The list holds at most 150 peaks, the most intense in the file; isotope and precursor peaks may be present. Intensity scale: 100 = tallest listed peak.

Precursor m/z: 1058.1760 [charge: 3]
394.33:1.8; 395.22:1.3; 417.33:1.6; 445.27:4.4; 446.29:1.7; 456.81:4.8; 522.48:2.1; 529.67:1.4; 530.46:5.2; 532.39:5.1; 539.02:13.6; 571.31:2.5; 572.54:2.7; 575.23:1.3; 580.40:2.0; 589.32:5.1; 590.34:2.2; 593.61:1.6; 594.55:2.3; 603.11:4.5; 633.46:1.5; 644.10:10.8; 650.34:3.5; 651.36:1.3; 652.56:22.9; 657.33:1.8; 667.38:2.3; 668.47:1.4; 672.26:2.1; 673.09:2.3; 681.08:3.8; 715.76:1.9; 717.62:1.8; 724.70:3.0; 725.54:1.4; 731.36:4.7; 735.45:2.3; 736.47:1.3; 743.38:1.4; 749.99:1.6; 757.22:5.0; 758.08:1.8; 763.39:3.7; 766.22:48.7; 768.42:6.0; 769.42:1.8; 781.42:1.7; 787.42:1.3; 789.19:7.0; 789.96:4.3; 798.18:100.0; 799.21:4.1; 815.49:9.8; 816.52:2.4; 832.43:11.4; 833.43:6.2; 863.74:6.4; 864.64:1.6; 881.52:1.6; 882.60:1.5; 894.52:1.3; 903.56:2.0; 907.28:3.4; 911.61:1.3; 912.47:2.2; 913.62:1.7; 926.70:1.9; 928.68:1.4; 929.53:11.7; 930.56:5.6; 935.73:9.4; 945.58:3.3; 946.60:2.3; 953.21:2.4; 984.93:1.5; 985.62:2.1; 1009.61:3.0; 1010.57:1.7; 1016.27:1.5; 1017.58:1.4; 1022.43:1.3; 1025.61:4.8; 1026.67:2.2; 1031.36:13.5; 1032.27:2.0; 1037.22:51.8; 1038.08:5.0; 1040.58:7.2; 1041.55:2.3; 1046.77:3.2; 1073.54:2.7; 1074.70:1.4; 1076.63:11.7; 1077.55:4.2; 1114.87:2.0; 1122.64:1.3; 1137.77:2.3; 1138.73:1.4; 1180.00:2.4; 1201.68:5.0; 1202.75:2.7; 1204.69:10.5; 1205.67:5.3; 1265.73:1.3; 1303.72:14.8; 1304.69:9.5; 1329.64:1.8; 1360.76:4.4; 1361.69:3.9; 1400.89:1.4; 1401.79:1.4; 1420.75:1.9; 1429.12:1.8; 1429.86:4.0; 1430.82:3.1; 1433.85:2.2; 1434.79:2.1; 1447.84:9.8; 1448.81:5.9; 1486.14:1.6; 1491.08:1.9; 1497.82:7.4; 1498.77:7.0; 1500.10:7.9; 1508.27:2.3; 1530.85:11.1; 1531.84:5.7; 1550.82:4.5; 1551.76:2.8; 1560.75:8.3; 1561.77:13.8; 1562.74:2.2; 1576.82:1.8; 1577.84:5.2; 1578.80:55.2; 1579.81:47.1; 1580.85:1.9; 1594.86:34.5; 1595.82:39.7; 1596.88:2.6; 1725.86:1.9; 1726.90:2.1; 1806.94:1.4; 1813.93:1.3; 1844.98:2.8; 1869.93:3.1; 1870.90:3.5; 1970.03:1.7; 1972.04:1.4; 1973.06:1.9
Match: [TMT6plex]-SGASGPENFQVGSMPPAQQQITSGQM[Oxidation]HR
Probability correct: 0.99
Mods: a TMT 6/10/11-plex tag on the N-terminus and oxidation on M26 | Calculated mass: 3171.5029 Da | Share of listed intensity explained: 59% | From protein: Talin-1 (TLN1, Q9Y490) | Residues: 455-482 | Taxon: Homo sapiens | Observed mass: 3171.506 Da | Order taken from the database: S1-A3, P6-E7, P16-Q18, S23-R28
Interpreted peaks: {"445.27": "b3", "446.29": "b3 13C", "532.39": "b4", "539.02": "b9++", "589.32": "b5", "590.34": "b5 13C", "652.56": "b11++", "731.36": "y6", "798.18": "y14++", "815.49": "b7", "816.52": "b7 13C", "832.43": "y7", "833.43": "y7 13C", "912.47": "b8-NH3", "929.53": "b8", "930.56": "b8 13C", "935.73": "y17++", "945.58": "y8", "946.60": "y8 13C", "1073.54": "y9", "1074.70": "y9 13C", "1076.63": "b9", "1077.55": "b9 13C", "1201.68": "y10", "1202.75": "y10 13C", "1204.69": "b10", "1205.67": "b10 13C", "1303.72": "b11", "1304.69": "b11 13C", "1360.76": "b12", "1361.69": "b12 13C", "1429.86": "b13-H2O", "1447.84": "b13", "1448.81": "b13 13C", "1497.82": "y13", "1498.77": "y13 13C", "1560.75": "b14-H2O", "1561.77": "b14-NH3", "1562.74": "b14-NH3 13C", "1577.84": "y14-NH3", "1578.80": "b14", "1579.81": "b14 13C", "1594.86": "y14", "1595.82": "y14 13C", "1869.93": "y17", "1870.90": "y17 13C", "1972.04": "b18", "1973.06": "b18 13C"}

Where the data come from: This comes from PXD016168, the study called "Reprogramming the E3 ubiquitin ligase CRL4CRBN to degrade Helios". The sample is from Homo sapiens. Recorded for this sample: run type: fraction series; strain: Jurkat; material: cells; health: T-cell acute lymphoblastic leukemia cell line; time: 4 hours; tmt channels: vehicle (DMSO) x3, ALV1 1 µM, ALV2 1 µM; fraction: 20. Digestion was done with trypsin. MS2 spectra: CID, acquired on Orbitrap Fusion Lumos. Fragment masses are of low resolution, good to about 0.5 m/z.